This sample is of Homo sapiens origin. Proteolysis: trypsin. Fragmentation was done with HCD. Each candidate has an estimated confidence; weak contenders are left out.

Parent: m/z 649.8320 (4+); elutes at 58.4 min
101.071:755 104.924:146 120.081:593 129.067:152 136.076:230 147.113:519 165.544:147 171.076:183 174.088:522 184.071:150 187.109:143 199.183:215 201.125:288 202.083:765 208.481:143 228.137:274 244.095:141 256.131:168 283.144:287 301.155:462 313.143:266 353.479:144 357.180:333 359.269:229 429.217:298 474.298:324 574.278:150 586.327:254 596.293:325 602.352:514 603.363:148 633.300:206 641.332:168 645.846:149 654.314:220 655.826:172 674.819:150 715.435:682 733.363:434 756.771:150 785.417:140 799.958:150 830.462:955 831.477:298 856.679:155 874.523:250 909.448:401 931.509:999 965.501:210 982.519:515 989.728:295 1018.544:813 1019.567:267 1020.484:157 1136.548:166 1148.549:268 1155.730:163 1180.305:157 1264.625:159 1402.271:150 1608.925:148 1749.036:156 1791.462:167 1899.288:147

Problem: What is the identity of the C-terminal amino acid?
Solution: K (lysine).

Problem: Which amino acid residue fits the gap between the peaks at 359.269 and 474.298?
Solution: Gap of 115.029 observed, consistent with residue mass 115.027 for aspartate (D).

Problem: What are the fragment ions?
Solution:
147.11: y1 +K
359.27: y3 +LV
474.30: y4 +D
602.35: y5 +Q
715.44: y6 +L
830.46: y7 +D
931.51: y8 +T
1018.54: y9 +S
202.08: b2 +NS
301.16: b3 +V
429.22: b4 +Q
184.07: b2-H2O
283.14: b3-H2O
174.09: a2
187.11: int SV
201.13: int IS
228.14: int VQ
244.10: int QD
357.18: int DLQ
101.07: imm(Q)
120.08: imm(F)
136.08: imm(Y)

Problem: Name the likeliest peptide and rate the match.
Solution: {"NSVQQFYSHVFQISTDLQDLVK": 0.99}